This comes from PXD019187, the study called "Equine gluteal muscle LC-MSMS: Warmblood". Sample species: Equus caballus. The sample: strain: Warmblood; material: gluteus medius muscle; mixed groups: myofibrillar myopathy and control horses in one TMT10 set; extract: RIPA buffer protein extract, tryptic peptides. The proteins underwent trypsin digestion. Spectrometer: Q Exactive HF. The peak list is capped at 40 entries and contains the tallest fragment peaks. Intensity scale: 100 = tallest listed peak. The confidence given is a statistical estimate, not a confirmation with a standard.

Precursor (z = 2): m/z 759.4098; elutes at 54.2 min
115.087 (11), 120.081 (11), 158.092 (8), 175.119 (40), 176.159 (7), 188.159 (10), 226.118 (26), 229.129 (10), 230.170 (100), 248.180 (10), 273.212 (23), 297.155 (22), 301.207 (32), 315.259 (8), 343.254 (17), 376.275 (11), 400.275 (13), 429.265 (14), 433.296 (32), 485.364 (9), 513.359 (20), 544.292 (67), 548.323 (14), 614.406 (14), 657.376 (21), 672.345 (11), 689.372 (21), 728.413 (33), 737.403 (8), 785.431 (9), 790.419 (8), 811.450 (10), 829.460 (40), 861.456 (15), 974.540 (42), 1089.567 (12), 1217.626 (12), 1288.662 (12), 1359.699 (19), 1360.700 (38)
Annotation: {"175.119": "y1 +R", "689.372": "y6", "790.419": "y7 +T", "861.456": "y8 +A", "974.540": "y9 +L", "1089.567": "y10 +D", "1217.626": "y11 +Q", "301.207": "b1 +[TMT6plex]-A", "429.265": "b2 +Q", "544.292": "b3 +D", "657.376": "b4 +L", "728.413": "b5 +A", "829.460": "b6 +T", "158.092": "y1-17", "229.129": "y2-17", "672.345": "y6-17", "811.450": "b6-18", "273.212": "a1", "226.118": "internal PQ", "297.155": "internal PQA", "120.081": "Imm-F", "230.170": "cleaved tag"}
Likeliest peptide: [TMT6plex]-AQDLATPQAFAR
Assignment confidence: almost certain
Lower-ranked matches: none found
PTMs: a TMT 6/10/11-plex tag on the N-terminus | Elemental formula: C64[13C]4H109N18[15N]O20 | Mass error: -9.9 ppm | Share of listed intensity explained: 69% | Cleavages seen: 7 of 11 | From protein: NAD-dependent protein deacylase sirtuin-5, mitochondrial (SIRT5, A0A9L0T6A9) | Species: Equus caballus | Observed mass: 1516.805 Da